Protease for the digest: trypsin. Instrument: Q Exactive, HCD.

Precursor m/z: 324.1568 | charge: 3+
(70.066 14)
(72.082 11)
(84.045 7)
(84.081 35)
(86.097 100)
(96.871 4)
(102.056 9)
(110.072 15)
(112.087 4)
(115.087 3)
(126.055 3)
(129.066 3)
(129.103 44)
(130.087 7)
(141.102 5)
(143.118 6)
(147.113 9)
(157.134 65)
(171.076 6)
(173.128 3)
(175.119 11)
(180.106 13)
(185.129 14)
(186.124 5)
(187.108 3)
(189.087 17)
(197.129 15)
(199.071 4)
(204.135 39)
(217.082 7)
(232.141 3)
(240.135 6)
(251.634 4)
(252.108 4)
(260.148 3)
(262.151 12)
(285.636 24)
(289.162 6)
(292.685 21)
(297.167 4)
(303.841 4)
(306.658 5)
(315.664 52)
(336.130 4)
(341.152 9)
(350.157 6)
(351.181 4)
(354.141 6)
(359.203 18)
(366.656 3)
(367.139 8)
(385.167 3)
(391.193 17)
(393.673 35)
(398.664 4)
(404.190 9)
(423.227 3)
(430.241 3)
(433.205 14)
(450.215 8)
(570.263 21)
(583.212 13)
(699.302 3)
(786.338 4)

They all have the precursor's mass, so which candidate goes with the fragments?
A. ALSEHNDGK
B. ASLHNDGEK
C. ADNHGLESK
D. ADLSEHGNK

Answer: A

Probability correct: 90%
Peak labels:
* 84.045 = immonium E-H2O
* 84.081 = immonium K-NH3
* 86.097 = immonium L/I
* 102.056 = immonium E
* 110.072 = immonium H
* 129.103 = y1-H2O+
* 130.087 = y1-NH3+
* 147.113 = y1+
* 157.134 = a2+
* 185.129 = b2+
* 186.124 = y2-H2O+
* 187.108 = y2-NH3+
* 189.087 = int(SE-CO)
* 199.071 = int(SE-H2O)
* 204.135 = y2+
* 217.082 = int(SE)
* 252.108 = int(HN)
* 285.636 = y5++
* 336.130 = int(SEH-H2O)
* 341.152 = y6-H2O++
* 350.157 = y6++
* 354.141 = int(SEH)
* 367.139 = int(HND)
* 393.673 = y7++
* 433.205 = y4+
* 450.215 = y8++
* 570.263 = y5+
* 699.302 = y6+
* 786.338 = y7+